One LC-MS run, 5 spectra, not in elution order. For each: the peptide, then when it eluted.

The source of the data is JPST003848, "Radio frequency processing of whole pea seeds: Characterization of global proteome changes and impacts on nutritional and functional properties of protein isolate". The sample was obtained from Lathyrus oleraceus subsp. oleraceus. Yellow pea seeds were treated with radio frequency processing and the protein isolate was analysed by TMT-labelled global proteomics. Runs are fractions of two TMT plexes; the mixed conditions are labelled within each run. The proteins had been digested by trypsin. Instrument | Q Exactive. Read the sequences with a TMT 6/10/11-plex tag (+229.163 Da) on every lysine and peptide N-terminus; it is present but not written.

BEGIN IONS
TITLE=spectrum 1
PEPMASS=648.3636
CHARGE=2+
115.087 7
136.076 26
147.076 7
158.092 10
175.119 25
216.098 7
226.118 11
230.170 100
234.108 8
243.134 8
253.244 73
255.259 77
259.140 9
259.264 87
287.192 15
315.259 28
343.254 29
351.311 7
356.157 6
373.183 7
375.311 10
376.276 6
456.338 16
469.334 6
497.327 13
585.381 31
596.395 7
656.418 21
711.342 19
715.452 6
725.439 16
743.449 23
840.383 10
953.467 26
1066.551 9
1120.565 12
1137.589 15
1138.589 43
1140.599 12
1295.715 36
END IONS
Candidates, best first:
* ILEASYNTR: 99%
Peak annotations: 175.119 y1, 711.342 y6, 840.383 y7, 953.467 y8, 343.254 b1, 456.338 b2, 585.381 b3, 656.418 b4, 743.449 b5, 158.092 y1-NH3, 259.140 y2-NH3, 373.183 y3-NH3, 725.439 b5-H2O, 315.259 a1, 715.452 a5, 1295.715 p, 136.076 immonium Y, 230.170 cleaved tag
RT (min): 41.8

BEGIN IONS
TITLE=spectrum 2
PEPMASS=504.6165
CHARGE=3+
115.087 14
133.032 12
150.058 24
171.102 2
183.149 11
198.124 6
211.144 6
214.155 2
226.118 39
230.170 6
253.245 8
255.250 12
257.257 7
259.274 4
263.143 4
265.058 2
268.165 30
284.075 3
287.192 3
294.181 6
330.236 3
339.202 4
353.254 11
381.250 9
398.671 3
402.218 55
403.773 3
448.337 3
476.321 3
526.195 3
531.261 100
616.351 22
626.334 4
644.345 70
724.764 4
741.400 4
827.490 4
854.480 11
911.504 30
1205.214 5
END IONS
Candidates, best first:
* GDELPLGIPQLM: 99%
Peak annotations: 150.058 y1, 263.143 y2, 287.192 b1, 402.218 b2, 531.261 b3, 644.345 b4, 741.400 b5, 854.480 b6, 911.504 b7, 626.334 b4-H2O, 616.351 a4, 183.149 int. LP-CO, 198.124 int. PQ-CO, 211.144 int. LP, 226.118 int. PQ, 268.165 int. PLG, 339.202 int. IPQ, 381.250 int. LPLG, 230.170 cleaved tag
RT (min): 92.8

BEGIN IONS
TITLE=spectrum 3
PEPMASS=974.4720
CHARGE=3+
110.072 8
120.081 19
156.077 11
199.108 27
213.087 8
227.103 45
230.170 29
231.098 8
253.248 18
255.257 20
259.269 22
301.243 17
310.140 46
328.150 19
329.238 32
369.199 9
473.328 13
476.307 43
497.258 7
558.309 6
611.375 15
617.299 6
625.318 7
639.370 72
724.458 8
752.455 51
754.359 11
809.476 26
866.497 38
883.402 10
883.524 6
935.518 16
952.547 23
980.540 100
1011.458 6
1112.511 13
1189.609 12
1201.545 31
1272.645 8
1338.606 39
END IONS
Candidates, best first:
* VFYLGGNPETEFPETQEEQQGRH: 99%
Peak annotations: 156.077 y1, 369.199 y3, 497.258 y4, 625.318 y5, 754.359 y6, 883.402 y7, 1011.458 y8, 1112.511 y9, 1338.606 y11, 329.238 b1, 476.307 b2, 639.370 b3, 752.455 b4, 809.476 b5, 866.497 b6, 980.540 b7, 1189.609 b9-NH3, 301.243 a1, 611.375 a3, 724.458 a4, 952.547 a7, 199.108 int. PE-CO, 213.087 int. ET-H2O, 227.103 int. PE, 231.098 int. ET, 310.140 int. PET-H2O, 328.150 int. PET, 110.072 immonium H, 120.081 immonium F, 230.170 cleaved tag
RT (min): 61.0

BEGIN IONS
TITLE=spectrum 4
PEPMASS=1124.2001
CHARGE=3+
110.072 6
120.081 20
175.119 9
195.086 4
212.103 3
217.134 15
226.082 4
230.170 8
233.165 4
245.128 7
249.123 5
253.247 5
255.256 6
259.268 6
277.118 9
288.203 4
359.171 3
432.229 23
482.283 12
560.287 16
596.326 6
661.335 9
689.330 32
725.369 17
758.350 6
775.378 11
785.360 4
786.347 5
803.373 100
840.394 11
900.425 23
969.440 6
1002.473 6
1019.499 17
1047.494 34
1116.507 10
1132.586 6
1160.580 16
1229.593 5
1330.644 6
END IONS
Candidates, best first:
* SDQENPFIFESNQFQTLFEN[Deamidated]ENGHIR: 98%
Peak annotations: 175.119 y1, 288.203 y2, 482.283 y4, 596.326 y5, 725.369 y6, 840.394 y7, 969.440 y8, 1116.507 y9, 1229.593 y10, 1330.644 y11, 432.229 b2, 560.287 b3, 689.330 b4, 803.373 b5, 900.425 b6, 1047.494 b7, 1160.580 b8, 785.360 b5-H2O, 786.347 b5-NH3, 661.335 a4, 775.378 a5, 1019.499 a7, 1132.586 a8, 195.086 int. GH, 212.103 int. NP, 217.134 int. PF-CO, 245.128 int. PF, 249.123 int. FE-CO, 277.118 int. FE, 359.171 int. NPF, 110.072 immonium H, 120.081 immonium F, 230.170 cleaved tag
RT (min): 80.4

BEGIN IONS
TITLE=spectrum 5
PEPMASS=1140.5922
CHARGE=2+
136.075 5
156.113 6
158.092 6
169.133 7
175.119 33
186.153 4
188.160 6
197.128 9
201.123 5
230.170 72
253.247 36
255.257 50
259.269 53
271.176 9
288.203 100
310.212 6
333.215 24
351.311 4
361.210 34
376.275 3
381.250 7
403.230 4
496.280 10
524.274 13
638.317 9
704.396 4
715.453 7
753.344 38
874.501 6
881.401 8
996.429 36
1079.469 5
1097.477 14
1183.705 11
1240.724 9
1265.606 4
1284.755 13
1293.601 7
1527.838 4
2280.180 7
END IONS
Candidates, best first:
* MYNDQDTPVIAVSLTDIR: 99%
Peak annotations: 175.119 y1, 288.203 y2, 403.230 y3, 704.396 y6, 874.501 y8, 1183.705 y11, 1284.755 y12, 1527.838 y14, 361.210 b1, 524.274 b2, 638.317 b3, 753.344 b4, 881.401 b5, 996.429 b6, 1097.477 b7, 1293.601 b9, 158.092 y1-NH3, 271.176 y2-NH3, 1079.469 b7-H2O, 333.215 a1, 496.280 a2, 1265.606 a9, 2280.180 p, 169.133 int. PV-CO, 197.128 int. PV, 201.123 int. SL, 310.212 int. PVI, 381.250 int. PVIA, 136.075 immonium Y, 230.170 cleaved tag
RT (min): 74.3